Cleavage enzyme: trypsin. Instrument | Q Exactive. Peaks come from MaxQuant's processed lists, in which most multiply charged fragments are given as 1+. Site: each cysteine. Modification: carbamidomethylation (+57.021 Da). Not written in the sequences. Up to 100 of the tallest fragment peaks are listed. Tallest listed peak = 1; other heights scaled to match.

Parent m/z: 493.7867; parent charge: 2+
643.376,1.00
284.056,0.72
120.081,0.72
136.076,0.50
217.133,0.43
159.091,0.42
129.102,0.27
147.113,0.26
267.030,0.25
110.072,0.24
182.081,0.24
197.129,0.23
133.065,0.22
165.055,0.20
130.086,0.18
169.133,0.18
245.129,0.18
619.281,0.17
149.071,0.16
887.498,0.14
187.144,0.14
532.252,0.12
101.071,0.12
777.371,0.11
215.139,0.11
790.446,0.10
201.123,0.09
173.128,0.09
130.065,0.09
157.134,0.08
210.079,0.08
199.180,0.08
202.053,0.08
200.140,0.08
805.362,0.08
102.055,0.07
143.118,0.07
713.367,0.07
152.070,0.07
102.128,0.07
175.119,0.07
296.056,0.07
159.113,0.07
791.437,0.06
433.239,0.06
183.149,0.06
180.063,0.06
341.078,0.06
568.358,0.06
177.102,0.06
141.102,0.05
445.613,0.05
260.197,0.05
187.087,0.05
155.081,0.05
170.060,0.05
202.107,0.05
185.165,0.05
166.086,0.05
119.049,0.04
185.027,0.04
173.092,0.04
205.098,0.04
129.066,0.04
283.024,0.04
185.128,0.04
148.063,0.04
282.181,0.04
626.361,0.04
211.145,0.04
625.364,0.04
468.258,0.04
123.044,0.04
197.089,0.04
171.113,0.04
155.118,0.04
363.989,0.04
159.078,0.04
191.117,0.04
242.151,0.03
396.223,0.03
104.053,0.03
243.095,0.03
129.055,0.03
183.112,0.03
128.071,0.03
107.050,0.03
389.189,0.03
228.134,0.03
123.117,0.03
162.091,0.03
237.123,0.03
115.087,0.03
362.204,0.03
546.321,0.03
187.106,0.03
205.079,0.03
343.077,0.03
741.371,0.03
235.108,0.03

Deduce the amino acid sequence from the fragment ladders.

Neutral mass 985.559 Da (precursor m/z 493.7867, 2+).

The y series is read from the C-terminus and starts from water plus a proton (19.018):
y1 147.113: +128.095 = K
y3 362.204: +215.091 = a gap, perhaps N + T, or Q + S
y4 433.239: +71.035 = A
y5 546.321: +113.082 = L/I
y6 643.376: +97.055 = P
y7 790.446: +147.070 = F
y8 887.498: +97.052 = P
Spacing between the final y ion and MH+: 99.07 = V

The b series is read from the N-terminus and starts from a proton (1.007):
b2 197.129: +196.122 = a gap, perhaps P + V
b(n) 625.364: +428.235 = an unread stretch
Delta (MH+ - H2O - last b): 343.19 = an unread stretch

Combined: VPFPLA[215.091 Da]K. These steps give only the mass of each gap. I and L are not distinguished.

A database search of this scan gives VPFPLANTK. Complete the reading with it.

215.091 = NT (calculated 215.091)
Calculated mass 985.560 Da; observed 985.559 Da.

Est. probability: 99%
Peak identities: 147.113 y1 | 362.204 y3 | 433.239 y4 | 546.321 y5 | 643.376 y6 | 790.446 y7 | 887.498 y8 | 197.129 b2 | 625.364 b6 | 129.102 y1-H2O | 130.086 y1-NH3 | 169.133 a2 | 282.181 int PLA | 396.223 int PLAN | 120.081 imm F